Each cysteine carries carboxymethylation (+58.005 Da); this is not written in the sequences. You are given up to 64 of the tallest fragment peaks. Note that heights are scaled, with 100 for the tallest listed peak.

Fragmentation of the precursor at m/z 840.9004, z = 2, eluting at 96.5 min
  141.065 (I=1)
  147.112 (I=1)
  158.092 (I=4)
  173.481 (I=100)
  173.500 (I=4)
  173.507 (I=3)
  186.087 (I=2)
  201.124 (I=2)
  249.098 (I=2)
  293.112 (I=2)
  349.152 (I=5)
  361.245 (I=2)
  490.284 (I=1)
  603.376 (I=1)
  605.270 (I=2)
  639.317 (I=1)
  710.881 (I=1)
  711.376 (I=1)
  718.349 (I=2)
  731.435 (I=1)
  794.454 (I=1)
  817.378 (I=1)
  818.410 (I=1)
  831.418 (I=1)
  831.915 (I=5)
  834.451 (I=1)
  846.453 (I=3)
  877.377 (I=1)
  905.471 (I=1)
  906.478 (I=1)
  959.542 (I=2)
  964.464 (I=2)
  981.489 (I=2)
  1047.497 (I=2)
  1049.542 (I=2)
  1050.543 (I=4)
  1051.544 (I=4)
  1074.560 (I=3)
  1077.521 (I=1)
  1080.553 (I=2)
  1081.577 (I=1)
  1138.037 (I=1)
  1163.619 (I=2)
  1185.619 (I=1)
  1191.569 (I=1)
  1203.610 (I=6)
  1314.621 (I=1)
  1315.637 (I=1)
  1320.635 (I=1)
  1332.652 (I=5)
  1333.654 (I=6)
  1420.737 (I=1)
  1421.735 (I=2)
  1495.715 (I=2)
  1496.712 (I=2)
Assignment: NAYEES(+27.99)LDQLETLK [high, 90%]
Modified residues: formylation on S6 | Monoisotopic mass: 1679.7890 Da | Matched intensity: 24% | Observed mass: 1679.786 Da
Explained peaks: 147.112 y1 | 158.092 a2 | 186.087 b2 | 349.152 b3 | 361.245 y3 | 490.284 y4 | 603.376 y5 | 731.435 y6 | 846.453 y7 | 959.542 y8 | 1074.560 y9 | 1185.619 y10-H2O | 1203.610 y10 | 1314.621 y11-H2O | 1315.637 y11-NH3 | 1332.652 y11 | 1333.654 y11 13C | 1495.715 y12 | 1496.712 y12 13C

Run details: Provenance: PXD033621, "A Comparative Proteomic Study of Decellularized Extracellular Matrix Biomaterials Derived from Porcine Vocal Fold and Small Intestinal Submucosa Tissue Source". Sample species: Sus scrofa. Sample details: material: vocal fold; treatment: decellularized. Enzymatic digestion was performed using trypsin. Instrument for these spectra: Orbitrap Fusion.